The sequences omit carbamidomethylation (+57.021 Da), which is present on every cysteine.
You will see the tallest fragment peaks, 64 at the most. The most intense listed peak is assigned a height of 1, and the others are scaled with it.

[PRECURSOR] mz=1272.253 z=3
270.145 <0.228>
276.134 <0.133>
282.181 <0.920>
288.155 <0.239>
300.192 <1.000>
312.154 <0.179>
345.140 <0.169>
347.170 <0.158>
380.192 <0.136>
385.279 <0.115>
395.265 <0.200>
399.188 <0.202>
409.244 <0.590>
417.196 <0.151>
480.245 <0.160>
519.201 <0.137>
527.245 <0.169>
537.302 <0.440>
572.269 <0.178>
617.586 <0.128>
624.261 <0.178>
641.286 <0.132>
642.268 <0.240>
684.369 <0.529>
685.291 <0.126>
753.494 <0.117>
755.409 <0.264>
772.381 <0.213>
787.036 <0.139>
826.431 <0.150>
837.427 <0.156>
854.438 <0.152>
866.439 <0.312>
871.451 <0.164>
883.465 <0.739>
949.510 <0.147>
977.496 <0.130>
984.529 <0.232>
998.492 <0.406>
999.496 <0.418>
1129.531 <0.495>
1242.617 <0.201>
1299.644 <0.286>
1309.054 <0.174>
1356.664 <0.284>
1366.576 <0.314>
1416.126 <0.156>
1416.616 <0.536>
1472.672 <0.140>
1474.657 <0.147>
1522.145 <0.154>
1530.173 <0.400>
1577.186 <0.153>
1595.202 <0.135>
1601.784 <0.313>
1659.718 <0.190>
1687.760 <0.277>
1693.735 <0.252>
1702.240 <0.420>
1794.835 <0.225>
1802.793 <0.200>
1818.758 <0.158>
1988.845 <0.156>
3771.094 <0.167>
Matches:
#1 LVSLSEQNLVDCSRPEGNEGCNGGLMDQAFQYVK (prob. 99%)
Modifications: only the fixed ones | Elemental formula: C159H252N46O57S3 | Theoretical neutral mass: 3813.7397 Da | Backbone bonds with an ion: 17 of 33 | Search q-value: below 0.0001 | Precursor neutral mass: 3813.737 Da | Order taken from the database: L1-S3, L4-N8, C12-R14, P15-E19, G20-N22, Y32-K34
Assignments:
270.145 <0.228> <int SLS-18>
276.134 <0.133> <int FQ>
282.181 <0.920> <b3-18>
288.155 <0.239> <int SLS>
300.192 <1.000> <b3>
312.154 <0.179> <unassigned>
345.140 <0.169> <int SEQ>
347.170 <0.158> <int QAF>
380.192 <0.136> <unassigned>
385.279 <0.115> <unassigned>
395.265 <0.200> <b4-18>
399.188 <0.202> <unassigned>
409.244 <0.590> <y3>
417.196 <0.151> <int SLSE>
480.245 <0.160> <unassigned>
519.201 <0.137> <int DCSR>
527.245 <0.169> <unassigned>
537.302 <0.440> <y4>
572.269 <0.178> <unassigned>
617.586 <0.128> <unassigned>
624.261 <0.178> <unassigned>
641.286 <0.132> <unassigned>
642.268 <0.240> <unassigned>
684.369 <0.529> <y5>
685.291 <0.126> <unassigned>
753.494 <0.117> <unassigned>
755.409 <0.264> <y6>
772.381 <0.213> <unassigned>
787.036 <0.139> <unassigned>
826.431 <0.150> <unassigned>
837.427 <0.156> <unassigned>
854.438 <0.152> <b8-17>
866.439 <0.312> <y7-17>
871.451 <0.164> <b8>
883.465 <0.739> <y7>
949.510 <0.147> <unassigned>
977.496 <0.130> <unassigned>
984.529 <0.232> <b9>
998.492 <0.406> <y8>
999.496 <0.418> <y8 isotope>
1129.531 <0.495> <y9>
1242.617 <0.201> <y10>
1299.644 <0.286> <y11>
1309.054 <0.174> <y23(2+)>
1356.664 <0.284> <y12>
1366.576 <0.314> <y24(2+)>
1416.126 <0.156> <y25(2+)>
1416.616 <0.536> <unassigned>
1472.672 <0.140> <y26(2+)>
1474.657 <0.147> <unassigned>
1522.145 <0.154> <b28-17(2+)>
1530.173 <0.400> <unassigned>
1577.186 <0.153> <unassigned>
1595.202 <0.135> <unassigned>
1601.784 <0.313> <b14>
1659.718 <0.190> <unassigned>
1687.760 <0.277> <y15>
1693.735 <0.252> <unassigned>
1702.240 <0.420> <unassigned>
1794.835 <0.225> <unassigned>
1802.793 <0.200> <unassigned>
1818.758 <0.158> <unassigned>
1988.845 <0.156> <unassigned>
3771.094 <0.167> <unassigned>

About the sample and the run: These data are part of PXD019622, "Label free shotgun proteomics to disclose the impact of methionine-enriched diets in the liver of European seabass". organism=Dicentrarchus labrax. Conditions of this sample: material: liver; time: 85 days of feeding. Protein digestion was performed with trypsin. These spectra were measured on Q Exactive.